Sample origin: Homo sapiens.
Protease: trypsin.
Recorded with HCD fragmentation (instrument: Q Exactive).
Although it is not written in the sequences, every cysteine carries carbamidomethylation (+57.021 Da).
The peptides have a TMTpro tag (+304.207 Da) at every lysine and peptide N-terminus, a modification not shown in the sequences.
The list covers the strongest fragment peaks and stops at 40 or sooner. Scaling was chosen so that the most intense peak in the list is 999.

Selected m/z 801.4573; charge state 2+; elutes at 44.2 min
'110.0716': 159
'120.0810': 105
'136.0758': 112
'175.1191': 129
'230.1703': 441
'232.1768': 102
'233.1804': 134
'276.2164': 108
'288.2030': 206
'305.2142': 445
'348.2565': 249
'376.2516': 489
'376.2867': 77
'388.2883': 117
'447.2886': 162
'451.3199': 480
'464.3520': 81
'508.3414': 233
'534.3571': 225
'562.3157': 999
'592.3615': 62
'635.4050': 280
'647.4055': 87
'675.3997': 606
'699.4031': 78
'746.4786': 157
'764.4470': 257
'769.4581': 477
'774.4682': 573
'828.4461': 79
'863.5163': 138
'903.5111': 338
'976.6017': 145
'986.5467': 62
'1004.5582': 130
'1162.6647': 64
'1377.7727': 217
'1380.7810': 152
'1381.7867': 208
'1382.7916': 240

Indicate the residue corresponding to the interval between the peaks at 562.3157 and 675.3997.
Observed 113.0840, residue mass 113.0841, matched to leucine or isoleucine (L/I).

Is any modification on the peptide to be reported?
Yes. Mods: oxidation on M7.

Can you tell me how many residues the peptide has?
Residues: 8.

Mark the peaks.
451.3199 = y1 +K | 562.3157 = b2 +QE | 675.3997 = b3 +L | 1004.5582 = b6 +ESL | 534.3571 = y2-CH4SO | 863.5163 = y5-CH4SO | 976.6017 = y6-CH4SO | 986.5467 = b6-H2O | 647.4055 = a3 | 769.4581 = precursor-CH4SO++ | 305.2142 = tag ion

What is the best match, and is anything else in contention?
QELESLM[Oxidation]K
Est. probability: 95%
Could also be: nothing close

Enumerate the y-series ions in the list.
y1.